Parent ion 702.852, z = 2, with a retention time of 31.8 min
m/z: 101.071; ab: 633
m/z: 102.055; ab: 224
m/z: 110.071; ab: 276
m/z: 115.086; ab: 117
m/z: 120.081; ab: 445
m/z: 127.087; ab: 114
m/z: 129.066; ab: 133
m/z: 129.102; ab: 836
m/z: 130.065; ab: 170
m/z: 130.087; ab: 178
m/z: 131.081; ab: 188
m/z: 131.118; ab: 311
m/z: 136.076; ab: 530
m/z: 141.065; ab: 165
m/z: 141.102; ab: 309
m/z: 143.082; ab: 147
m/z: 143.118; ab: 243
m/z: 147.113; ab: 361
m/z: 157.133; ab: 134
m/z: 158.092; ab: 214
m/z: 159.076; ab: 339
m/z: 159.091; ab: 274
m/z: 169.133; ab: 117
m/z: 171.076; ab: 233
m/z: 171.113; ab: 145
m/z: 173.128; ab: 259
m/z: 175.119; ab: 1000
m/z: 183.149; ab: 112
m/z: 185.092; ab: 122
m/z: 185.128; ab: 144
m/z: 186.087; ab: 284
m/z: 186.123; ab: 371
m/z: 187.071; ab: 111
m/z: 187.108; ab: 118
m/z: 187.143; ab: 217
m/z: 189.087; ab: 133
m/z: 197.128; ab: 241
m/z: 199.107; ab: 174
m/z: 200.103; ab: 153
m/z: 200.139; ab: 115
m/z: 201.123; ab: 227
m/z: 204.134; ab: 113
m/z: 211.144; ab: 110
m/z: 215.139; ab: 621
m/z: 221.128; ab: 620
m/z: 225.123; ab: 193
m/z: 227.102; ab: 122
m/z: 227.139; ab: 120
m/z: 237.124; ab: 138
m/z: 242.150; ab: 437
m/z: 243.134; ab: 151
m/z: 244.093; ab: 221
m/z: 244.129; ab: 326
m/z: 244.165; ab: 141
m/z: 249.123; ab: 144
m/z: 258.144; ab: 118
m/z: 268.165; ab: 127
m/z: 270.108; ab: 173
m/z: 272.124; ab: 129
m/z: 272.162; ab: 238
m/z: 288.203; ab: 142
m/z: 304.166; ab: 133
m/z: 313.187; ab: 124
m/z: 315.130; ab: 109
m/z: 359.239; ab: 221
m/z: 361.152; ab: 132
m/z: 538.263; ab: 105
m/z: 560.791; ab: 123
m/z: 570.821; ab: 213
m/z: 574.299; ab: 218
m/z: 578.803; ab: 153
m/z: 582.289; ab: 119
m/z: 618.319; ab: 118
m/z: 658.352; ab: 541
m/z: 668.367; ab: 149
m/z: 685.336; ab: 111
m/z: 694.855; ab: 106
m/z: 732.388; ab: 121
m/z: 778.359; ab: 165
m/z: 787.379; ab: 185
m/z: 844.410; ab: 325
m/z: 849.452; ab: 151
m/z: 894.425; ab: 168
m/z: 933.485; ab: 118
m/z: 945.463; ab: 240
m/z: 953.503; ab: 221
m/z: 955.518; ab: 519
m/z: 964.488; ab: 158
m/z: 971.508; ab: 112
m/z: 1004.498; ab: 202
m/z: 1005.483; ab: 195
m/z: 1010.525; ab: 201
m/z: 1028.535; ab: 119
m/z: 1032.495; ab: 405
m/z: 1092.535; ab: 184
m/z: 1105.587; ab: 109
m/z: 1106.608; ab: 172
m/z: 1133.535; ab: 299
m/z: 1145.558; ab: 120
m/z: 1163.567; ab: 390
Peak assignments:
| m/z | ion |
|---|---|
| 175.119 | y(1) +R |
| 288.203 | y(2) +L |
| 359.239 | y(3) +A |
| 658.352 | y(6) +PSD |
| 945.463 | y(9) +TGE |
| 1032.495 | y(10) +S |
| 1133.535 | y(11) +T |
| 159.076 | b(2) +SA |
| 272.162 | b(3) +L |
| 844.410 | b(9) |
| 158.092 | y(1)-NH3 |
| 141.065 | b(2)-H2O |
| 131.081 | a(2) |
| 244.165 | a(3) |
| 102.055 | imm E |
Best match: SALTSTGEPSDALR
Match probability: 99%
Alternatives: n/a
Formula: C57H97N17O24
Calculated mass: 1403.6892 Da
Cleavages seen: 9 of 13
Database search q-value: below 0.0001
From protein: AAA+ ATPase domain-containing protein (PTTT1_LOCUS24453, A0A8J9S9R4)
Neutral mass: 1403.689 Da

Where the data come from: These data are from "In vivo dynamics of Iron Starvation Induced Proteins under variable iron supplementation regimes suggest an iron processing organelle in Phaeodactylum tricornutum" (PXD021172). In terms of species, the sample is from Phaeodactylum tricornutum. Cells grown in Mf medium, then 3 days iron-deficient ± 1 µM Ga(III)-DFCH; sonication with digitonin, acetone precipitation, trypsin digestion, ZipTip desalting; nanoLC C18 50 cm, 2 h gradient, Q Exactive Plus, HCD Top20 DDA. Sample details: material: cells. Digestion of the proteins employed trypsin. The measurements were made on Q Exactive Plus.